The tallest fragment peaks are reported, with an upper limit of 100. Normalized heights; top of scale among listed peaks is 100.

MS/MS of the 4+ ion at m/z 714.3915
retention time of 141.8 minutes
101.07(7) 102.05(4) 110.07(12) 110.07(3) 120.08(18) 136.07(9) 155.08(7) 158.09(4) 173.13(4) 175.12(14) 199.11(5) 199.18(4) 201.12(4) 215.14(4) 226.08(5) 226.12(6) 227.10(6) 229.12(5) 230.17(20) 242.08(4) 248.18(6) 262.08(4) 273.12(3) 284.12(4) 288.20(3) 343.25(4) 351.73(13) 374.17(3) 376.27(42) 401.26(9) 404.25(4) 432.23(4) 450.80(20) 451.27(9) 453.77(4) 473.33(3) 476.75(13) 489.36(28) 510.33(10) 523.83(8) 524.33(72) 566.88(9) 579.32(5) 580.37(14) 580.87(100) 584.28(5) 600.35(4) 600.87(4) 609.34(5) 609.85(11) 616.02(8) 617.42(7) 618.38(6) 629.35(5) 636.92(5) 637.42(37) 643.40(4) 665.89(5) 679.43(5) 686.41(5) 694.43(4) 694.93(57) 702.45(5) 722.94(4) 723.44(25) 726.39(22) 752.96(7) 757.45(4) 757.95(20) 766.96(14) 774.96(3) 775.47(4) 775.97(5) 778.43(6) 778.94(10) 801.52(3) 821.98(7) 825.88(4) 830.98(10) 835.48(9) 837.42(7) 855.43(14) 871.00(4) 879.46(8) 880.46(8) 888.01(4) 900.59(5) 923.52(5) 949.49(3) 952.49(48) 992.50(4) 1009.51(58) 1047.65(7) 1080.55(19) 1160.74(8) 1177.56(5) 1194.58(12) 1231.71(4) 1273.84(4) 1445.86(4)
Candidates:
  (tmt)-K(tmt)DVVFLIDGSQNAGPEFQYIR (0.99)
Modified residues: a TMT 6/10/11-plex tag on the N-terminus and a TMT 6/10/11-plex tag on K1
Elemental formula: C125[13C]8H206N30[15N]2O37
Calculated mass: 2853.5431 Da
Bond coverage: 19 of 20
Protein: Collagen type VI alpha 3 chain (COL6A3, A0ABI7X184)
Position in protein: 1026-1046
Residues whose order the peaks leave open: K1-D2
Ions assigned:
* 101.07 = imm(Q)
* 102.05 = imm(E)
* 120.08 = imm(F)
* 136.07 = imm(Y)
* 155.08 = int(GP)
* 158.09 = y1-NH3
* 175.12 = y1
* 199.11 = int(PE-CO)
* 201.12 = int(ID-CO)
* 226.12 = int(AGP)
* 227.10 = int(PE)
* 229.12 = int(ID)
* 230.17 = cleaved tag
* 273.12 = int(GSQ)
* 284.12 = int(GPE)
* 288.20 = y2
* 351.73 = b2^2
* 374.17 = int(PEF)
* 401.26 = b3^2
* 450.80 = b4^2
* 451.27 = y3
* 476.75 = y7^2
* 524.33 = b5^2
* 579.32 = y4
* 580.87 = b6^2
* 637.42 = b7^2
* 686.41 = b8-NH3^2
* 694.93 = b8^2
* 702.45 = b2
* 723.44 = b9^2
* 726.39 = y5
* 757.95 = b10-H2O^2
* 766.96 = b10^2
* 801.52 = b3
* 821.98 = b11-H2O^2
* 830.98 = b11^2
* 837.42 = y6-H2O
* 855.43 = y6
* 888.01 = b12^2
* 900.59 = b4
* 923.52 = b13^2
* 952.49 = y7
* 1009.51 = y8
* 1047.65 = b5
* 1080.55 = y9
* 1160.74 = b6
* 1177.56 = y10-NH3
* 1194.58 = y10

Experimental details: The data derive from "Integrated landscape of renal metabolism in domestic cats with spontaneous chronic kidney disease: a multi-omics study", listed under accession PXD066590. Sample from Felis catus. Digestion: trypsin. The mass spectrometer used for acquisition was Orbitrap Fusion Lumos.